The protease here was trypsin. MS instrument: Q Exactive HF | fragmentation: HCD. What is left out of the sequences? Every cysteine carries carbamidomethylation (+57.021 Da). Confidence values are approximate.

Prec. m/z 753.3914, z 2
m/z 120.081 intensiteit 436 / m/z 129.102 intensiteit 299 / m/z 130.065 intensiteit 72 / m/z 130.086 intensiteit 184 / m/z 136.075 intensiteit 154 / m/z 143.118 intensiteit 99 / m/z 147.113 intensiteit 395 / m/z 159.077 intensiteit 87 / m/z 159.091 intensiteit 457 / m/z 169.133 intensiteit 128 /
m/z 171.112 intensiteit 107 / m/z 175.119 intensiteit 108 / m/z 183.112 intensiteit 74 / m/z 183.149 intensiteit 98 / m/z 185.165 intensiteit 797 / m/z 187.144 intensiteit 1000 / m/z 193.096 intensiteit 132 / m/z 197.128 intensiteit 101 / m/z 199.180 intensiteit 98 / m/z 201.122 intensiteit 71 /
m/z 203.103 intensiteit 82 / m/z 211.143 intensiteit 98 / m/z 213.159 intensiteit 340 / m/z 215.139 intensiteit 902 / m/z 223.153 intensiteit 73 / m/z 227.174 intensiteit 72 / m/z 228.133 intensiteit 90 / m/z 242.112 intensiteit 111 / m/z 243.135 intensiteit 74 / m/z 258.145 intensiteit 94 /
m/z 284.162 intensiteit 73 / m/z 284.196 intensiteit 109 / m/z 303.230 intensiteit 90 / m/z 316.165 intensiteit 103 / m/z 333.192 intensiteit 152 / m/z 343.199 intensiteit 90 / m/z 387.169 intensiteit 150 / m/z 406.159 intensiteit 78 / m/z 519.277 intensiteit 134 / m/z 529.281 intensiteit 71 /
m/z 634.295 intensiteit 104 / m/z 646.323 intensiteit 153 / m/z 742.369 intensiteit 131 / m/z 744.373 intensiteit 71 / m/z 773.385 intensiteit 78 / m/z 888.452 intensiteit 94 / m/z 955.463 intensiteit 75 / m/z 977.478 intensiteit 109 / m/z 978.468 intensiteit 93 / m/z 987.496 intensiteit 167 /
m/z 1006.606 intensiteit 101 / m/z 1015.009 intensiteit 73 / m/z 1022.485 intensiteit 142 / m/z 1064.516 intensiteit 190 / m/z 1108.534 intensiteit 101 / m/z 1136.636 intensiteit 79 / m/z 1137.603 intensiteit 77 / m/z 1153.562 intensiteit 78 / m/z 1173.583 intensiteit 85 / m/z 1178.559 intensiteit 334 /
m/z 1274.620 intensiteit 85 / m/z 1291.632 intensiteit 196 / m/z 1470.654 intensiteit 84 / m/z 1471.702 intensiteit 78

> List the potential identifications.
TLLNSTNKDWWK (confidence 0.99)

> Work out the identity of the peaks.
147.113 -> y1 | 333.192 -> y2 | 519.277 -> y3 | 634.295 -> y4 | 977.478 -> y7 | 1064.516 -> y8 | 1178.559 -> y9 | 1291.632 -> y10 | 646.323 -> y10++ | 215.139 -> b2 | 987.496 -> b9 | 1173.583 -> b10 | 129.102 -> y1-H2O | 130.086 -> y1-NH3 | 316.165 -> y2-NH3 | 1274.620 -> y10-NH3 | 197.128 -> b2-H2O | 187.144 -> a2 | 744.373 -> p-H2O++ | 199.180 -> internal-LL-CO | 227.174 -> internal-LL | 228.133 -> internal-LN | 159.091 -> immonium W

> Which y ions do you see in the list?
y1, y2, y3, y4, y7, y8, y9 and y10.

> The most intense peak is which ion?
The annotation at m/z 187.144 is a2, which stands for the first 2 residues (TL), charge 1+, minus CO.

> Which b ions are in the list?
b2, b9 and b10.